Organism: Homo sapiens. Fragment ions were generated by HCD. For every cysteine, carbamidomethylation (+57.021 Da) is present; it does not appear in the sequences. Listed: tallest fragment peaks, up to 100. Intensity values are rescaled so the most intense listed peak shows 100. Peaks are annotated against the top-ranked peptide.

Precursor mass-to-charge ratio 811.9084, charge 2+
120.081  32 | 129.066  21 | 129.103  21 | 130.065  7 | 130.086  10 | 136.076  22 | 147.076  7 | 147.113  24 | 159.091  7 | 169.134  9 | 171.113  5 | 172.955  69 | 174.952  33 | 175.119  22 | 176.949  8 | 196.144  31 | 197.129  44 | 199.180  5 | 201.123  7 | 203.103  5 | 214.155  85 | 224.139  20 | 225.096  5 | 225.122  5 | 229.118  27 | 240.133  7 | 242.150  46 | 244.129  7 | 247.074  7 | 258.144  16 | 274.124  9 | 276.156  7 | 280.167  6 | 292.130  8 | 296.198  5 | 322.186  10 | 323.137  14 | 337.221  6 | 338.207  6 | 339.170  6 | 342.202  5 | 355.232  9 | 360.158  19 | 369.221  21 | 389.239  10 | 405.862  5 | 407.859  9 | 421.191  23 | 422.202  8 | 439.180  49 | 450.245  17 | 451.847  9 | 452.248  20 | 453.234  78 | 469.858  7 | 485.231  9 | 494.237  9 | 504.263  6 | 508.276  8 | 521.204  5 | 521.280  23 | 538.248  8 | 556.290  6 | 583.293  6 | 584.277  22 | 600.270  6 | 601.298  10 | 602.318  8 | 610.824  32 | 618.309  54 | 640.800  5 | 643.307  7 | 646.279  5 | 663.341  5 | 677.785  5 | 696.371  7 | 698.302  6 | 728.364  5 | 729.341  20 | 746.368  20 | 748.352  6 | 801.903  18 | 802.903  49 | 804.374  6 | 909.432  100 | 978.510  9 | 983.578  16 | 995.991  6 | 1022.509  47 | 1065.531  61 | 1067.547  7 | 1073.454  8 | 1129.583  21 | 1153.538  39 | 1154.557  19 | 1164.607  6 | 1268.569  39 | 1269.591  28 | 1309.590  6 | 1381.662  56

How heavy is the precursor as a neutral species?
It comes to 1621.802 Da, via (m/z − 1.00728) × 2.

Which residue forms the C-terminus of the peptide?
Lysine, written K.

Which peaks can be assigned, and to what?
y8 (909.432), a2 (214.155), b4-17 (453.234), y12 (1381.662), y6 (618.309), prec-18(2+) (802.903), y9 (1022.509), b2 (242.150), y11 (1268.569), y10 (1153.538), LD internal (229.118), y1 (147.113), b5-17 (584.277), imm Y (136.076), y1-18 (129.103), b4-18 (452.248), y7-17 (729.341), b2-18 (224.139), y7 (746.368), LDM internal (360.158), y2-18 (258.144), y1-17 (130.086), y3 (389.239), b5 (601.298), b3 (355.232), YQ internal (292.130), LD-28 internal (201.123), y2 (276.156), b6-18 (696.371), DM internal (247.074), b5-18 (583.293), b3-17 (338.207), b3-18 (337.221), y4 (504.263), b2-17 (225.122), y7-18 (728.364), ILD internal (342.202)

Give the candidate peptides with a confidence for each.
1. QILDMIYQGGDLEK (confident, 99%)

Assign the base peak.
That's y8 at m/z 909.432, in other words the last 8 residues (YQGGDLEK), charge 1+.

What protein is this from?
Sulfotransferase 1A1 (SULT1A1, P50225), residues 56 to 69; it is shared, with other genes numbering 3.

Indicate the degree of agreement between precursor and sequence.
Calculated m/z: 811.9084; error: +0.1 ppm.